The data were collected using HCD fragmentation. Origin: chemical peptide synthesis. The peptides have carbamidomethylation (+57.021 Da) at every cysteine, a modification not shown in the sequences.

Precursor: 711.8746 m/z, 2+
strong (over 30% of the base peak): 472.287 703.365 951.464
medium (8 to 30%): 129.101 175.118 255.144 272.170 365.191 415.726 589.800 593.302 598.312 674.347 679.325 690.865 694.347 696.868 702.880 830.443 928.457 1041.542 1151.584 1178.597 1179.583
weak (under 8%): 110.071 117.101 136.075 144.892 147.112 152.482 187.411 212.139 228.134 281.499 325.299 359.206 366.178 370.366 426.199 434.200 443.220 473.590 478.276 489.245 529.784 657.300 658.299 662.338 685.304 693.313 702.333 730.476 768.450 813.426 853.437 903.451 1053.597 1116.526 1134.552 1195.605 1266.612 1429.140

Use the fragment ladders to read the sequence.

With a charge of 2+, the precursor at m/z 711.8746 amounts to 1421.735 Da as a neutral molecule.

y series, read from the C-terminus, beginning at water plus a proton (19.018):
y1 175.118: +156.100 = R
y2 272.170: +97.052 = P
y3 359.206: +87.036 = S
y4 472.287: +113.081 = L/I
y6 674.347: +202.060 = perhaps A + M, or D + S (order unknown)
y7 830.443: +156.096 = R
y ion 1195.605: +365.162 = a gap of unknown composition
Last y ion to MH+: 227.14 = perhaps A + R, or L/I + N, or Q + V (order unknown)

b ions, from the N-terminus, starting at a proton (1.007):
b2 228.134: +227.127 = perhaps A + R, or L/I + N, or Q + V (order unknown)
b3 365.191: +137.057 = H
b4 478.276: +113.085 = L/I
b5 593.302: +115.026 = D
b ion 951.464: +358.162 = a gap of unknown composition
b ion 1151.584: +200.120 = perhaps L/I + S, or T + V (order unknown)
Step from the last b ion to MH+ less water: 253.15 = perhaps P + R (order unknown)

That gives [227.127]HLDR[202.060]LSPR; these steps do not settle the rest. L = Leu or Ile.

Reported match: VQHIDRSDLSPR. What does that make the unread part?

Gap 227.127 -> VQ (227.127)
Gap 202.060 -> SD (202.059)
The whole peptide comes to 1421.738 Da, against 1421.735 measured.

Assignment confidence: near certain
Marked peaks: y1 175.118, y2 272.170, y3 359.206, y4 472.287, y6 674.347, y7 830.443, y7^2 415.726, y9^2 529.784, y10 1195.605, y10^2 598.312, y11^2 662.338, b2 228.134, b3 365.191, b4 478.276, b5 593.302, b8 951.464, b10 1151.584, y2-NH3 255.144, y7-NH3 813.426, y8-NH3 928.457, y9-NH3 1041.542, y10-NH3 1178.597, y10-NH3^2 589.800, b10-NH3 1134.552, precursor-H2O^2 702.880, precursor-NH3^2 703.365, int HID 366.178, H immonium 110.071